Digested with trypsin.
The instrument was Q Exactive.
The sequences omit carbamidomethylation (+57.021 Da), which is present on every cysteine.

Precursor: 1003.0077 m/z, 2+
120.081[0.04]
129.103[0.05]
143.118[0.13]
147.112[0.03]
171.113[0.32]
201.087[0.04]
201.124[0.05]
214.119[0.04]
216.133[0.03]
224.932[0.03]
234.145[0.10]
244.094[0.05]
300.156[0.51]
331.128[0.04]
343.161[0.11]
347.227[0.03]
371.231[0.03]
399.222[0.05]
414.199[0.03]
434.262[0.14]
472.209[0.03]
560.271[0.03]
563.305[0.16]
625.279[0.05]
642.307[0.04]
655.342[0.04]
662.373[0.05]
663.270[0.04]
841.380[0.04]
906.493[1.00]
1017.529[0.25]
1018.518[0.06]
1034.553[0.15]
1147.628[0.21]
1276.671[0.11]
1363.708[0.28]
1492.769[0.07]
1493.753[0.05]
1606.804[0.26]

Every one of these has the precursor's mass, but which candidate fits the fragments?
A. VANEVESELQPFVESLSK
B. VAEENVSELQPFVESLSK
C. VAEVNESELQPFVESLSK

VAEVNESELQPFVESLSK, choice C. For the b and y ions, the match counts are 15 for A, 14 for B and 17 for C.

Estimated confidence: very high
Peak labels:
* 120.081 = Imm-F
* 129.103 = y1-H2O
* 143.118 = a2
* 147.112 = y1
* 171.113 = b2
* 201.087 = AE internal
* 201.124 = SL internal
* 214.119 = VN internal
* 216.133 = y2-H2O
* 234.145 = y2
* 244.094 = NE internal
* 300.156 = b3
* 343.161 = EVN internal
* 347.227 = y3
* 371.231 = a4
* 399.222 = b4
* 414.199 = AEVN internal
* 434.262 = y4
* 560.271 = PFVES internal
* 563.305 = y5
* 625.279 = b6-NH3
* 642.307 = b6
* 662.373 = y6
* 906.493 = y8
* 1017.529 = y9-NH3
* 1034.553 = y9
* 1147.628 = y10
* 1276.671 = y11
* 1363.708 = y12
* 1492.769 = y13
* 1606.804 = y14